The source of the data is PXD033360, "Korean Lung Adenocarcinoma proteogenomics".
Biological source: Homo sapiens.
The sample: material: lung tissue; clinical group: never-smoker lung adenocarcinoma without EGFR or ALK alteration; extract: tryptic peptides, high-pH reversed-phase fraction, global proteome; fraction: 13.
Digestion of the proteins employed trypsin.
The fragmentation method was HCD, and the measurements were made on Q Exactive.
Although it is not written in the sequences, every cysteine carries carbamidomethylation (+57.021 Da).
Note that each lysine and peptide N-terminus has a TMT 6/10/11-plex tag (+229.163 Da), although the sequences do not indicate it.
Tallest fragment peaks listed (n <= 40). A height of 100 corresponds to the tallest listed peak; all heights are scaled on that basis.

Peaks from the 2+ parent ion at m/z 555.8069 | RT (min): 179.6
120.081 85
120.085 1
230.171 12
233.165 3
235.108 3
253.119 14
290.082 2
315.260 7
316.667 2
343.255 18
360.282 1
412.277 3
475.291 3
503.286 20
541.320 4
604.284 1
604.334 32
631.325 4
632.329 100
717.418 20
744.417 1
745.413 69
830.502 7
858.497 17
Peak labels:
y2: 253.119
b1: 343.255
b2: 503.286
b3: 632.329
b4: 745.413
b5: 858.497
y2-H2O: 235.108
a1: 315.260
a2: 475.291
a3: 604.334
a4: 717.418
a5: 830.502
int(CE): 290.082
F immonium: 120.081
cleaved tag: 230.171
Candidates, best first:
1) ICELLFS (confidence 98%)
Theoretical neutral mass: 1109.5994 Da
Precursor error: -0.1 ppm
Share of listed intensity explained: 95%
From protein: Phosphomannomutase 2 (PMM2, O15305)
Protein positions: 240-246
Protein's organism: Homo sapiens
Measured neutral mass: 1109.599 Da
Order not fixed by the main ion series: F6-S7